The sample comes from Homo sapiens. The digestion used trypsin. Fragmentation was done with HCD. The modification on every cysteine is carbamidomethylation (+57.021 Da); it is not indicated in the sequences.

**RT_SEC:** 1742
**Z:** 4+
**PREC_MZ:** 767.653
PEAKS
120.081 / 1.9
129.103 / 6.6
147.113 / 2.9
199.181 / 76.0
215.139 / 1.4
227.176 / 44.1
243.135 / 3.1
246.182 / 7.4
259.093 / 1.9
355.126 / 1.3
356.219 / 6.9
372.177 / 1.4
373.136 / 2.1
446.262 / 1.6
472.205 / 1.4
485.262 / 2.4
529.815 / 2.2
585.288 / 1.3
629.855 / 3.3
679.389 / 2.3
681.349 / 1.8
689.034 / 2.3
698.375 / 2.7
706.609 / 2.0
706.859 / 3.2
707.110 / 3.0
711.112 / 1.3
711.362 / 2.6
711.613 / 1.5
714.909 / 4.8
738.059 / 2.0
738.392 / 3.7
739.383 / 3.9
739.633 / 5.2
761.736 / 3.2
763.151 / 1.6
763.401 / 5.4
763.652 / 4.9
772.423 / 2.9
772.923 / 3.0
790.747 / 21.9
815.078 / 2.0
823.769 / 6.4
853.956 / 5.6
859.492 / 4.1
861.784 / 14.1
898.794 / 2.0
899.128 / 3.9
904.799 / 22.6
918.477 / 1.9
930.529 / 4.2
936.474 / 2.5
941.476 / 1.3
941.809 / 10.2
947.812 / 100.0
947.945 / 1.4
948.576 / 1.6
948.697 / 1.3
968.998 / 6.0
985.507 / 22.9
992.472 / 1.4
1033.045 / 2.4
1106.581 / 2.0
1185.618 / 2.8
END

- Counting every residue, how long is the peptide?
  Peptide length = 28 residues.

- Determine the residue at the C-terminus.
  Lysine, symbol K.

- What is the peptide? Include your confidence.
  LLEENVSAFKTEYDAVAEKAGKVEAEVK (0.99)

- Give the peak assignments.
  120.081 imm. F; 129.103 y1-H2O; 147.113 y1; 199.181 a2; 215.139 internal LE-CO; 227.176 b2; 243.135 internal LE; 246.182 y2; 259.093 internal EE; 355.126 internal EEN-H2O; 356.219 b3; 372.177 internal LEE; 373.136 internal EEN; 446.262 y4; 472.205 internal EENV; 485.262 b4; 529.815 y10++; 629.855 y12++; 679.389 y13++; 681.349 b12++; 689.034 y19+++; 698.375 b6; 711.112 y26++++; 711.362 y26++++ isotope; 711.613 y26++++ 2nd isotope; 714.909 y14++; 738.059 y20+++; 738.392 y20+++ isotope; 739.383 y27++++; 739.633 y27++++ isotope; 761.736 y21+++; 763.151 precursor-H2O++++; 763.401 precursor-NH3++++; 763.652 precursor-NH3++++ isotope; 772.423 y15++; 772.923 y15++ isotope; 790.747 y22+++; 823.769 y23+++; 853.956 y16++; 859.492 y8; 861.784 y24+++; 904.799 y25+++; 918.477 y17++; 930.529 y9; 941.476 b26+++; 947.812 y26+++; 968.998 y18++; 985.507 y27+++; 1033.045 y19++; 1106.581 y20++; 1185.618 y22++